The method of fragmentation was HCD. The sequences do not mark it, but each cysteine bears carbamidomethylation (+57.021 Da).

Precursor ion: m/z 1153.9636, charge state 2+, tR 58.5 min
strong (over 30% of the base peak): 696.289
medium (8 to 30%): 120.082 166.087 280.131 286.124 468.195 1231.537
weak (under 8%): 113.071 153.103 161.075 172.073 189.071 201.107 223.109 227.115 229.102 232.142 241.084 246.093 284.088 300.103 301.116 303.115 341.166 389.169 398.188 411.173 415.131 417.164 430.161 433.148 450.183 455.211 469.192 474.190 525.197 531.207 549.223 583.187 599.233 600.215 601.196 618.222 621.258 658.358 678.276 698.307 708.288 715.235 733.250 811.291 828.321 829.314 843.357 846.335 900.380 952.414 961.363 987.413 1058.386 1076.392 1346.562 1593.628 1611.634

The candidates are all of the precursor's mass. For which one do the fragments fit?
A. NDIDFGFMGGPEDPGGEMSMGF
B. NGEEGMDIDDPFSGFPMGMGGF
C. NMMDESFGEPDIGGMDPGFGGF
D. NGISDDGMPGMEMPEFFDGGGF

B fits best. Ion types: b and y; matched: 2 for A, 21 for B, 6 for C and 4 for D.

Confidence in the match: near certain
Peak annotations: 166.087: y1; 223.109: y2; 280.131: y3; 411.173: y4; 468.195: y5; 599.233: y6; 696.289: y7; 843.357: y8; 900.380: y9; 987.413: y10; 1231.537: y12; 1346.562: y13; 172.073: b2; 301.116: b3; 430.161: b4; 618.222: b6; 733.250: b7; 846.335: b8; 961.363: b9; 1076.392: b10; 1611.634: b15; 284.088: b3-17; 600.215: b6-18; 601.196: b6-17; 715.235: b7-18; 828.321: b8-18; 829.314: b8-17; 1058.386: b10-18; 1593.628: b15-18; 161.075: int GM-28; 189.071: int GM; 201.107: int PM-28; 229.102: int PM; 246.093: int GMG; 286.124: int PMG; 303.115: int GMGG; 417.164: int PMGM; 474.190: int PMGMG; 531.207: int PMGMGG; 120.082: Imm-F